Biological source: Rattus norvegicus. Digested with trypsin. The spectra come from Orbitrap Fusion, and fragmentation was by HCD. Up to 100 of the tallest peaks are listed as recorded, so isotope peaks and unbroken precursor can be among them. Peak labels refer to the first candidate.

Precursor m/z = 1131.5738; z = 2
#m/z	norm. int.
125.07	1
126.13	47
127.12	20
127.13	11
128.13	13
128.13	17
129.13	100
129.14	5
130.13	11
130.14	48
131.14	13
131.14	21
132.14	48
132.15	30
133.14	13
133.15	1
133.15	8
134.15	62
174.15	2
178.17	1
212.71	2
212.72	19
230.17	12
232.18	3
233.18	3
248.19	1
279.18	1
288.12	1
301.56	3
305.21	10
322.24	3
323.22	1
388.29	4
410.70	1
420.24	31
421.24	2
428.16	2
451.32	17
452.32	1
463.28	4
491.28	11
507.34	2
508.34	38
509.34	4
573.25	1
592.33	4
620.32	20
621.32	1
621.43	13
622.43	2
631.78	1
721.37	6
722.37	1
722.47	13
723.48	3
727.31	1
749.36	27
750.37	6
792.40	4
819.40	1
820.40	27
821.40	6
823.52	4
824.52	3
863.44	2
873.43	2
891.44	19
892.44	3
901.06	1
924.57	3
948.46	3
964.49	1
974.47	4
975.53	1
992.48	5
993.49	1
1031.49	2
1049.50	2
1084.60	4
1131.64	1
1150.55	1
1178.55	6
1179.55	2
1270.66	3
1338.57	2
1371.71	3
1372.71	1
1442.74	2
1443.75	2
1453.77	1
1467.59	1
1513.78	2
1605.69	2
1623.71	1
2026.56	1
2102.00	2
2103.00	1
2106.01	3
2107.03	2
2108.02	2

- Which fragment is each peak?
  y1 +K(+304.21) at 451.32; y2 +G at 508.34; y3 +L at 621.43; y4 +T at 722.47; y5 +T at 823.52; y6 +T at 924.57; y7 +C(+57.02) at 1084.60; y9 +GE at 1270.66; y10 +T at 1371.71; y11 +A at 1442.74; y12 +A at 1513.78; b1 +(+304.21)-D at 420.24; b2 +A at 491.28; b3 +E at 620.32; b4 +E at 749.36; b5 +A at 820.40; b6 +A at 891.44; b7 +T at 992.48; b8 +G at 1049.50; b9 +E at 1178.55; b10 +C(+57.02) at 1338.57; b6-H2O at 873.43; b7-H2O at 974.47; b8-H2O at 1031.49; b13-H2O at 1623.71; a2 at 463.28; a3 at 592.33; a4 at 721.37; a5 at 792.40; a6 at 863.44; a7 at 964.49; a9 at 1150.55; internal TGE at 288.12; cleaved tag at 305.21; tag reporter at 126.13; tag reporter at 127.12; tag reporter at 127.13; tag reporter at 128.13; tag reporter at 128.13; tag reporter at 129.13; tag reporter at 129.14; tag reporter at 130.13; tag reporter at 130.14; tag reporter at 131.14; tag reporter at 131.14; tag reporter at 132.14; tag reporter at 132.15; tag reporter at 133.14; tag reporter at 133.15; tag reporter at 133.15; tag reporter at 134.15; b1 iso1 at 421.24; y1 iso1 at 452.32; y2 iso1 at 509.34; b3 iso1 at 621.32; y3 iso1 at 622.43; a4 iso1 at 722.37; y4 iso1 at 723.48; b4 iso1 at 750.37; b5 iso1 at 821.40; y5 iso1 at 824.52; b6 iso1 at 892.44; b7 iso1 at 993.49; b9 iso1 at 1179.55; y10 iso1 at 1372.71; y11 iso1 at 1443.75

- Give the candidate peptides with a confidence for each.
  (+304.21)-DAEEAATGEC(+57.02)TTTLGK(+304.21) (confidence 99%)

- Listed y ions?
  y1, y2, y3, y4, y5, y6, y7, y9, y10, y11 and y12.

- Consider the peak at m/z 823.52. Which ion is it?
  The peak at m/z 823.52 is assigned to y5, which represents the last 5 residues (TTLGK), charge 1+.